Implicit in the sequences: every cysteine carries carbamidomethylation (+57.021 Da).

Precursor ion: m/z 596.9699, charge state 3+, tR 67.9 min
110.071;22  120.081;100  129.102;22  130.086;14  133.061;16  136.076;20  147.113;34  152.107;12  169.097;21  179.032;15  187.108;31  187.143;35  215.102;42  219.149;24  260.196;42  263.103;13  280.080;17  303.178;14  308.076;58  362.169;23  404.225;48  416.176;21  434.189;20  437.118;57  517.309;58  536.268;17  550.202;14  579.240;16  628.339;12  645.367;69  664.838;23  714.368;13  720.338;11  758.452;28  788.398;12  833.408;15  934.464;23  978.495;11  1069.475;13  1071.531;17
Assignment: VDFVSGLHTLCGAGDIK
Confidence: 0.99
Modifications: only the fixed ones
Calculated monoisotopic mass: 1787.8876 Da
Share of listed intensity explained: 42%
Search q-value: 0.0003
From protein: Homogentisate 1,2-dioxygenase (HGD, Q93099)
Location: 110-126
Organism: Homo sapiens
Precursor neutral mass: 1787.888 Da
Order taken from the database: V1-D2, S5-L7, C11-D15
What each peak is: H immonium 110.071, F immonium 120.081, y1-H2O 129.102, y1-NH3 130.086, y1 147.113, a2 187.108, b2 215.102, y2 260.196, b3 362.169, y10++ 536.268, y13++ 664.838, y14++ 714.368, y7 720.338, y8 833.408, y9 934.464, y10 1071.531

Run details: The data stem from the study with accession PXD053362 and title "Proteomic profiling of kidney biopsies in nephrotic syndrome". Sample origin: Homo sapiens. Experimental condition: material: laser-microdissected kidney biopsy tissue (FFPE); clinical group: idiopathic nephrotic syndrome. Digest: trypsin. Spectra were acquired by HCD fragmentation; the instrument was Orbitrap Exploris 480.